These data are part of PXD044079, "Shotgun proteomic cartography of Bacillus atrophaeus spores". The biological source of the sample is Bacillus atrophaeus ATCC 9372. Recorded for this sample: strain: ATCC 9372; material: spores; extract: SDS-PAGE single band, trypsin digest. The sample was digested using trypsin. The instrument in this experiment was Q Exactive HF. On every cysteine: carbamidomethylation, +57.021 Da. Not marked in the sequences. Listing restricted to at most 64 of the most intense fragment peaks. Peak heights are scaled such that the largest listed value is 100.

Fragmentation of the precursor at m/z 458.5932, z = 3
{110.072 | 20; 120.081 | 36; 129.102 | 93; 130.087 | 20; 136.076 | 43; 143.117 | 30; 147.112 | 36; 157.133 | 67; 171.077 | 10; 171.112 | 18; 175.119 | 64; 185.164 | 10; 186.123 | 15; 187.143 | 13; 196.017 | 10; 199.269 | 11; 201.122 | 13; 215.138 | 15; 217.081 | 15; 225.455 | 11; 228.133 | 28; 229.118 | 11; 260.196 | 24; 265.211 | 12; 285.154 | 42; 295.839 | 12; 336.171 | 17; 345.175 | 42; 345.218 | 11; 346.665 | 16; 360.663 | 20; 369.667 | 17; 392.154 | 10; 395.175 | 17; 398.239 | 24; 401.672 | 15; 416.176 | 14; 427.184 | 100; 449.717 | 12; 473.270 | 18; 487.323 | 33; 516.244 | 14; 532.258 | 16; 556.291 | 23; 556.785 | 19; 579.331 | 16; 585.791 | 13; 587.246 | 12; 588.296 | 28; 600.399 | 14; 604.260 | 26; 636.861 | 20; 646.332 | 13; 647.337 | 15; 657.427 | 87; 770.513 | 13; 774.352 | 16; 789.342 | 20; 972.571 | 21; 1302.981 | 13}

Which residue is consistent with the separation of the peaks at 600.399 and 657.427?
Peak-to-peak difference 57.028; matches glycine (G), residue mass 57.021.

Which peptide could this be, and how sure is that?
TN(deam)GKDSIGINIIK (confidence 0.99)

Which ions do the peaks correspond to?
y1-H2O+ = 129.102; y1-NH3+ = 130.087; y1+ = 147.112; y3++ = 187.143; b2+ = 217.081; y2+ = 260.196; internal GIN = 285.154; internal IGIN = 398.239; internal N(deam)GKD = 416.176; y4+ = 487.323; y5+ = 600.399; b6+ = 604.260; y12++ = 636.861; y6+ = 657.427; y7+ = 770.513; b8+ = 774.352; y9+ = 972.571